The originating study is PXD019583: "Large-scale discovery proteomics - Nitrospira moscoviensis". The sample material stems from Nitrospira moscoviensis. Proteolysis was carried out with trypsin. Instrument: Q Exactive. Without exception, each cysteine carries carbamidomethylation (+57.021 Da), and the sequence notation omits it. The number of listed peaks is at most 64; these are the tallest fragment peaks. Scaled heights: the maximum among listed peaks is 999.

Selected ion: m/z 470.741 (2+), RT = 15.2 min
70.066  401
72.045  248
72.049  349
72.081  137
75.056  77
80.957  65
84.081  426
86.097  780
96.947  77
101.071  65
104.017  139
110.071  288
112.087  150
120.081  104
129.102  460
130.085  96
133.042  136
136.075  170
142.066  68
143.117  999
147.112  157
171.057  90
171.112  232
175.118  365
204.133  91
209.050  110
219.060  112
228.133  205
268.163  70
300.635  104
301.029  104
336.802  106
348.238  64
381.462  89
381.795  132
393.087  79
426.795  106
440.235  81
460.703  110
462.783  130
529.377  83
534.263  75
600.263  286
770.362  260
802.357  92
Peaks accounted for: 175.118 y1 | 440.235 y4 | 600.263 y5 | 300.635 y5(2+) | 770.362 y7 | 171.112 b2 | 228.133 b3 | 143.117 a2 | 86.097 imm(L/I) | 110.071 imm(H) | 112.087 imm(R-17) | 133.042 imm(C(cam))
Proposed peptides:
  GIGLCGAHR, probability 99%
Mods: only the fixed ones | Elemental formula: C38H65N15O11S | Monoisotopic mass: 939.4709 Da | Backbone bonds with an ion: 5 of 8 | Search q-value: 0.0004 | Protein match: Shikimate kinase (NITMOv2_3438, A0A0K2GFU0) | Location: 8-16 | Protein's organism: Nitrospira moscoviensis | Observed mass: 939.467 Da | Order not fixed by the main ion series: G1-I2, G6-H8